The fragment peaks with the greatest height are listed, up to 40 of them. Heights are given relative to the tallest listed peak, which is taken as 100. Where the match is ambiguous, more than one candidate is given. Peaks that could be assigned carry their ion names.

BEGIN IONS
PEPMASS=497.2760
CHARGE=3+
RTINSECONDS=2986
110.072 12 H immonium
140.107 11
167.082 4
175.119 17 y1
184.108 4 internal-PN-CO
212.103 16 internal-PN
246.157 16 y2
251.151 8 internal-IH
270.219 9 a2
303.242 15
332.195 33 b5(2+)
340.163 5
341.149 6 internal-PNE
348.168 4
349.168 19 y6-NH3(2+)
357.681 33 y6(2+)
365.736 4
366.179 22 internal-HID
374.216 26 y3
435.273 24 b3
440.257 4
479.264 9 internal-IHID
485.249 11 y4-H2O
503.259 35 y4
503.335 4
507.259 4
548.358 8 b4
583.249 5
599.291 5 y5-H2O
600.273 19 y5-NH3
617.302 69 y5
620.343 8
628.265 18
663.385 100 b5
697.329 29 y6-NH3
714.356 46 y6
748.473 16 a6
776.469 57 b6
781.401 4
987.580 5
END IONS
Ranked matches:
#1 K(+56.03)IHIDLPNEQAR (80%)
#2 (+56.03)-KIHIDLPNEQAR (10%)
The fragments leave the site open.
Organism: Homo sapiens; Neutral mass: 1488.806 Da

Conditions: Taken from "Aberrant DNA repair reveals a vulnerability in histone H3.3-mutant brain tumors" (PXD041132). organism=Homo sapiens. The study asks how pediatric glioma histone H3.3 mutations (K27M, G34R, G34V) affect histone modifications alongside aberrant DNA repair. U2OS cells expressing SNAP-tagged wild-type or mutant H3.3 were extracted, and histone bands were profiled for post-translational modifications by label-free LC-MS/MS, with solvent blanks included. The sample: strain: U2OS; material: cells (histone gel bands from total extract). Digestion was done with trypsin. Spectra were acquired by HCD fragmentation; the instrument was Q Exactive HF.